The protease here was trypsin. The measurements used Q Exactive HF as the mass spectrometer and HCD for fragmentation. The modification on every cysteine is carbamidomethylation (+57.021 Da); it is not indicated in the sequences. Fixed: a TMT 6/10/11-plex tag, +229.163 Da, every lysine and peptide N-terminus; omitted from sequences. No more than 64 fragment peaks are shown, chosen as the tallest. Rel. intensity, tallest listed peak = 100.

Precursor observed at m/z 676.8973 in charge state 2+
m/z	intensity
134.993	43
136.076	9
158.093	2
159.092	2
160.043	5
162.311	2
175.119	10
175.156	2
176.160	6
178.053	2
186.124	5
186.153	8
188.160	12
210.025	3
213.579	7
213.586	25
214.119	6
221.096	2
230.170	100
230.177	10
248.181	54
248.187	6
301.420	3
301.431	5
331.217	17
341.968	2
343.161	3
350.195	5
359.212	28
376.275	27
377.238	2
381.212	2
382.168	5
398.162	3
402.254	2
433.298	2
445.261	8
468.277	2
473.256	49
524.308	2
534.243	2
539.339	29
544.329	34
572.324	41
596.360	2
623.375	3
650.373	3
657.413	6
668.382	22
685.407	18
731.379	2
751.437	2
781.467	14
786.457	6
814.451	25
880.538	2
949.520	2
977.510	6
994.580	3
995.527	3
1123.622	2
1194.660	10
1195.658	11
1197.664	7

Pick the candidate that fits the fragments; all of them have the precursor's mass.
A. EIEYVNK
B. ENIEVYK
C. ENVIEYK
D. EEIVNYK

ENVIEYK, listed as C. b and y ions with a match: 4 for A, 8 for B, 12 for C and 6 for D.

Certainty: firm
What each peak is:
230.170 → whole tag
473.256 → b2
572.324 → b3
544.329 → a3
539.339 → y2
359.212 → b1
376.275 → y1
814.451 → b5
668.382 → y3
685.407 → b4
331.217 → a1
781.467 → y4
136.076 → immonium Y
445.261 → a2
214.119 → int NV
657.413 → a4
977.510 → b6
786.457 → a5
186.124 → int NV-CO
994.580 → y6
650.373 → y3-H2O
880.538 → y5
949.520 → a6